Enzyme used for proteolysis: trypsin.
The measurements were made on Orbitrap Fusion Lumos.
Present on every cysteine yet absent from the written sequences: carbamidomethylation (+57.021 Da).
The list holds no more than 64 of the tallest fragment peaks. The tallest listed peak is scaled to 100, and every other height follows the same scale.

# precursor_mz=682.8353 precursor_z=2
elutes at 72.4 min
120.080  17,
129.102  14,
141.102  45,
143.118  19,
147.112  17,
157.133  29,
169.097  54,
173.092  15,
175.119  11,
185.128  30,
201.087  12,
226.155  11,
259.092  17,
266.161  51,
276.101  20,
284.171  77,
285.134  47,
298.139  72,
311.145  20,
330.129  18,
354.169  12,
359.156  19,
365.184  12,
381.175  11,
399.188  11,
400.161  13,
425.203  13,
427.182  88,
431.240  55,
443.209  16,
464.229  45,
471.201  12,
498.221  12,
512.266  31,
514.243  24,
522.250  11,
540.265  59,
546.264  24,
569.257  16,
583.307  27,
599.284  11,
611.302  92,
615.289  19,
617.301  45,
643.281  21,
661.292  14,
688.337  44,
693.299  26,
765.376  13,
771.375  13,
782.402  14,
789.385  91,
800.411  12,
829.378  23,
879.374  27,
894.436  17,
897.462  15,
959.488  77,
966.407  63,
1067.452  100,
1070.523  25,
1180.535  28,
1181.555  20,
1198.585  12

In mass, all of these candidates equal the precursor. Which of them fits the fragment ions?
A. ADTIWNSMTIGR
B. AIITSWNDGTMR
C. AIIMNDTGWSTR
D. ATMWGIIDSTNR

B, i.e. AIITSWNDGTMR. In terms of matched b and y ions, the counts are 1 for A, 8 for B, 4 for C and 2 for D.

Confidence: very high, 99%
Ion assignments: 1067.452 (y9) | 966.407 (y8) | 464.229 (y4) | 185.128 (b2) | 157.133 (a2) | 1180.535 (y10) | 879.374 (y7) | 693.299 (y6) | 175.119 (y1)